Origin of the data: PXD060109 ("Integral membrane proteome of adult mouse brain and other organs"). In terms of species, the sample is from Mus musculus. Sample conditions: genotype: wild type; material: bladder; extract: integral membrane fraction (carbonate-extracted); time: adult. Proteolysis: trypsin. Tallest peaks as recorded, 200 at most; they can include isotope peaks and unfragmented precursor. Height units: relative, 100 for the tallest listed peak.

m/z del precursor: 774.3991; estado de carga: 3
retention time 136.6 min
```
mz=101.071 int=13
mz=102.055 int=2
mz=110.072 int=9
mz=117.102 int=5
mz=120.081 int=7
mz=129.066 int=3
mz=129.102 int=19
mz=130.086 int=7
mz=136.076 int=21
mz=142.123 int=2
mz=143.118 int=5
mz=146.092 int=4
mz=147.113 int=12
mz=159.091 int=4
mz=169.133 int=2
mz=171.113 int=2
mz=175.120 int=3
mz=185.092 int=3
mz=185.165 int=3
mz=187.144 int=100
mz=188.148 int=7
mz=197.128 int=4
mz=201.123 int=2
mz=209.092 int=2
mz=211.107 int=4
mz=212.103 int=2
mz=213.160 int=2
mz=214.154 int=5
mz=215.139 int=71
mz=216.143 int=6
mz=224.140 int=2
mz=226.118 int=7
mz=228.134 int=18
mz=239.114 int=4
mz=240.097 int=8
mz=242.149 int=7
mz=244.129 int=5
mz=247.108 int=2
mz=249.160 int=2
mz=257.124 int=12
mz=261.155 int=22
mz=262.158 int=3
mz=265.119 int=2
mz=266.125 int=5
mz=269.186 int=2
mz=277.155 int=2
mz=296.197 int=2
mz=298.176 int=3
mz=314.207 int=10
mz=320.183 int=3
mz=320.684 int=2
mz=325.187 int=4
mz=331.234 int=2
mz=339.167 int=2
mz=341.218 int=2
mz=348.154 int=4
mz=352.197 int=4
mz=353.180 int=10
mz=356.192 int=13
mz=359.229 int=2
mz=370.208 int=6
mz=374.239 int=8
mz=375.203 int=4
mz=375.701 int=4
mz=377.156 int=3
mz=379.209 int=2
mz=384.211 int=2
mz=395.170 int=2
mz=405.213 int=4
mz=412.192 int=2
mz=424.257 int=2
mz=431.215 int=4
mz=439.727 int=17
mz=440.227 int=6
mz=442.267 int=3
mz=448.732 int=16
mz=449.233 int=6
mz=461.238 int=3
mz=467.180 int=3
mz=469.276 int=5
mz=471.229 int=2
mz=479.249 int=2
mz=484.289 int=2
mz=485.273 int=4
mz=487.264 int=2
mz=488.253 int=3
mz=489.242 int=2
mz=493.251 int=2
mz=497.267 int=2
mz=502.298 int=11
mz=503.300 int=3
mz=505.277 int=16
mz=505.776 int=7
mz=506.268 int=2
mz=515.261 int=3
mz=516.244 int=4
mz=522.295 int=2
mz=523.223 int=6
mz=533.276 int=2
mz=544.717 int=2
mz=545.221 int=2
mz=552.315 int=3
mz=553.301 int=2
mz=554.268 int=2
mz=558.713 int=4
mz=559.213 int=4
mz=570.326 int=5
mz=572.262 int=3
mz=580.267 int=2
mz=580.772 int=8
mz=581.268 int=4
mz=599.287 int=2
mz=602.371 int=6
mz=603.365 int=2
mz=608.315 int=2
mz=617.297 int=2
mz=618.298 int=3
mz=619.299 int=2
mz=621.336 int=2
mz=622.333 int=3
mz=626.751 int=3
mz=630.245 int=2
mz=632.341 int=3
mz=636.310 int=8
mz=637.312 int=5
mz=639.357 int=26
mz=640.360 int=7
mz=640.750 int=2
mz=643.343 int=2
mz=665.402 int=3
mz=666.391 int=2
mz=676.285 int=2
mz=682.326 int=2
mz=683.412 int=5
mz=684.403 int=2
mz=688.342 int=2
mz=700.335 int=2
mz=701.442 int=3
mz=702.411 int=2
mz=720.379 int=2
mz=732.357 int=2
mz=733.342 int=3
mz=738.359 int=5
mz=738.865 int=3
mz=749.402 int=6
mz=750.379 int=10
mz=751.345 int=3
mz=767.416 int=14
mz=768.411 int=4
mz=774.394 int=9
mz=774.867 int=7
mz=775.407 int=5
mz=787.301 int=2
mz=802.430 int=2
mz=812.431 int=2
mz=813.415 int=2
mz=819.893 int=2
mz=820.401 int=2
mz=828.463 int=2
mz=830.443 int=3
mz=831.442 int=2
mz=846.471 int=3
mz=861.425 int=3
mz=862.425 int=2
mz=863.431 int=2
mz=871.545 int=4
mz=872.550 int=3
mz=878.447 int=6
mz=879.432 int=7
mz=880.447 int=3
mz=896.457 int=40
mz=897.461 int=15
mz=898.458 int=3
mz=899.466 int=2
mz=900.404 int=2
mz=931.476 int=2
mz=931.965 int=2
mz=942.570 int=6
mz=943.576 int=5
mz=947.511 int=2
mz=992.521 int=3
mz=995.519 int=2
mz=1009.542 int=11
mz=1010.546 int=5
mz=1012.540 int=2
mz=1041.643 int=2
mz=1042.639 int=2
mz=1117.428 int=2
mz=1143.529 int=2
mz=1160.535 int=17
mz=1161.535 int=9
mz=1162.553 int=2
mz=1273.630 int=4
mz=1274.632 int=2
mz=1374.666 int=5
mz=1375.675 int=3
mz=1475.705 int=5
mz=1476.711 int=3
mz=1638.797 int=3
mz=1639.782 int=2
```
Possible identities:
1. TLVQQLYTTLC(triox)IEQHQLNK	very likely, 90%
PTMs: trioxidation on C11
Formula: C100H165N27O34S
Mass error: +0.9 ppm
Matched intensity: 71%
Organism: Mus musculus
Neutral mass: 2320.175 Da
Fragment matches:
a2	187.144
b2	215.139
y7	896.457
y5	639.357
y2	261.155
imm(Y)	136.076
y1-H2O	129.102
int VQ	228.134
y7-H2O 2+	439.727
y9	1160.535
y8 2+	505.277
y7 2+	448.732
y7 isotope	897.461
y6	767.416
imm(Q)	101.071
int VQQ	356.192
y1	147.113
int QQ	257.124
y4	502.298
y8	1009.542
b3	314.207
y9 isotope	1161.535
imm(H)	110.072
precursor 3+	774.394
y3	374.239
y9 2+	580.772
y8 2+ isotope	505.776
a2 isotope	188.148
y5 isotope	640.360
y7-NH3	879.432
y1-NH3	130.086
int QL	242.149
y7 2+ isotope	449.233
int QQL	370.208
y7-H2O 2+ isotope	440.227
b2 isotope	216.143
y7-H2O	878.447
int EQHQ	523.223
y8 isotope	1010.546
b5	570.326
int QL-CO	214.154
y12 2+	738.359
y12	1475.705
b6	683.412
int LVQQ	469.276
y11	1374.666
y2-NH3	244.129
int QH	266.125
y6-NH3 2+	375.701
y9 2+ isotope	581.268
y4-NH3	485.273
y10	1273.630
b2-H2O	197.128
int QLY	405.213
y12 isotope	1476.711
y5-NH3	622.333
int LV-CO	185.165
y5 2+	320.183
b4	442.267
y7 2nd isotope	898.458
int EQH-H2O	377.156
y9-NH3 2+	572.262
int TTLC(triox)	467.180
y11 isotope	1375.675
y12 2+ isotope	738.865
b6-H2O	665.402
y8-NH3	992.521
b7	846.471
b5-H2O	552.315
y4 isotope	503.300
y2 isotope	262.158
y13 2+	819.893
int LY	277.155
int LY-CO	249.160
y10 isotope	1274.632
b4-H2O	424.257
int EQH	395.170
int LYTT	479.249
y13 2+ isotope	820.401
imm(E)	102.055
int LVQ	341.218
int HQL	379.209
b3-H2O	296.197
int YT	265.119
y4-H2O	484.289
b5-NH3	553.301
int LV	213.160
int YT-H2O	247.108
y5 2+ isotope	320.684
y6 2+	384.211
b7-H2O	828.463
int HQLN	493.251
b8	947.511
y7 3rd isotope	899.466